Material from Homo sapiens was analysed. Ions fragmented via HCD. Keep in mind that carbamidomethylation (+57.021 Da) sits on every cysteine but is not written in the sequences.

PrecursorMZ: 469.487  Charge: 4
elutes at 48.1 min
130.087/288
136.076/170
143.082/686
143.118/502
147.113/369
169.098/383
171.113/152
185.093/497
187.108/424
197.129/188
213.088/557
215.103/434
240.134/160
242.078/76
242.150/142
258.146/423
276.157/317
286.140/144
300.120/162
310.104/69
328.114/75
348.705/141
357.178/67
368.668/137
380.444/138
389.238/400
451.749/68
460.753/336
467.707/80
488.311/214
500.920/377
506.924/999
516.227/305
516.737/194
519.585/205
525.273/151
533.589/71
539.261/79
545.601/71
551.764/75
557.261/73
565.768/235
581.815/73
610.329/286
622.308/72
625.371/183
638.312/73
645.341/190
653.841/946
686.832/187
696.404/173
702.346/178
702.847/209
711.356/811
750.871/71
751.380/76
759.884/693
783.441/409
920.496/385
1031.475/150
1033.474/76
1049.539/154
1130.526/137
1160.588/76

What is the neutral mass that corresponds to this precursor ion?
1873.919 Da [(m/z − 1.00728) × 4].

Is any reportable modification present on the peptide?
None.

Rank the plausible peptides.
AAVDPDSGLEHSAHVLEK (secure)

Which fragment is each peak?
147.113 = y1 | 276.157 = y2 | 389.238 = y3 | 488.311 = y4 | 625.371 = y5 | 696.404 = y6 | 348.705 = y6++ | 783.441 = y7 | 920.496 = y8 | 460.753 = y8++ | 1049.539 = y9 | 525.273 = y9++ | 581.815 = y10++ | 610.329 = y11++ | 653.841 = y12++ | 711.356 = y13++ | 759.884 = y14++ | 506.924 = y14+++ | 143.082 = b2 | 242.150 = b3 | 357.178 = b4 | 130.087 = y1-NH3 | 258.146 = y2-H2O | 451.749 = y8-H2O++ | 702.346 = y13-H2O++ | 702.847 = y13-NH3++ | 750.871 = y14-H2O++ | 143.118 = internal AV-CO | 171.113 = internal AV | 185.093 = internal DP-CO | 187.108 = internal VD-CO | 213.088 = internal DP | 215.103 = internal VD | 286.140 = internal AVD | 300.120 = internal PDS | 328.114 = internal DPD | 751.380 = y14-H2O++ 13C

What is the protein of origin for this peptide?
Poly [ADP-ribose] polymerase 1 (PARP1, P09874), residues 531 to 548.